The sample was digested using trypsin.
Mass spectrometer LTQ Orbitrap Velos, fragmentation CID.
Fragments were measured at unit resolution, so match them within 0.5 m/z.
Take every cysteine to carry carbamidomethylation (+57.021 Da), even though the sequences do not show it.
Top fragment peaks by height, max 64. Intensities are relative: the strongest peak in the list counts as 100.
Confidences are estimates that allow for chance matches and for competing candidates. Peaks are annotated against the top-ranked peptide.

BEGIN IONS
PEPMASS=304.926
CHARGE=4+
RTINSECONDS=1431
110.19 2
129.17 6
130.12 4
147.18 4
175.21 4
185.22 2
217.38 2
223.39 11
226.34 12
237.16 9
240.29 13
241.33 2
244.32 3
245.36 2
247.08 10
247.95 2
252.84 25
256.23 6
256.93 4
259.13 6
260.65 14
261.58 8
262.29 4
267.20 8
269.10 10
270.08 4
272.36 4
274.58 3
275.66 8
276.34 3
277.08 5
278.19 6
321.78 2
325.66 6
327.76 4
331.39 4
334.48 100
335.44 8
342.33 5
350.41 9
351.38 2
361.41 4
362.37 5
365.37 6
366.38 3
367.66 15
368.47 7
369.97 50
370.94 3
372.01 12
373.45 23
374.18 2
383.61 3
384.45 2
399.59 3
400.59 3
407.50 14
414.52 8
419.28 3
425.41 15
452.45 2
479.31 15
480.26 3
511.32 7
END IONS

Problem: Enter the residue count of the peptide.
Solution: 11 residues.

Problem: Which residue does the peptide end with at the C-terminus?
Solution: Lysine, K.

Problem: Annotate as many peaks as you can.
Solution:
mz,ion
147.18,y1
511.32,y4
334.48,y6(2+)
223.39,y6(3+)
369.97,y7(2+)
373.45,y10(3+)
237.16,b2
350.41,b3
240.29,b4(2+)
275.66,b5(2+)
425.41,y8-H2O(2+)
479.31,b4 or b9(2+)
110.19,imm(H)
351.38,b3 iso1

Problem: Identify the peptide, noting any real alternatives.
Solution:
1. VHLEAGVNHIK, 99%

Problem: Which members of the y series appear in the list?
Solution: y1, y4, y6, y7 and y10.

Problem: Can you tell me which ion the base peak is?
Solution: m/z 334.48 = y6(2+); the last 6 residues (GVNHIK), charge 2+.

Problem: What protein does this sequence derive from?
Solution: Larval serum protein 2 (Lsp2, Q24388), residues 555 to 565.

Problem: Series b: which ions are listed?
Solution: b2, b3, b4 and b5.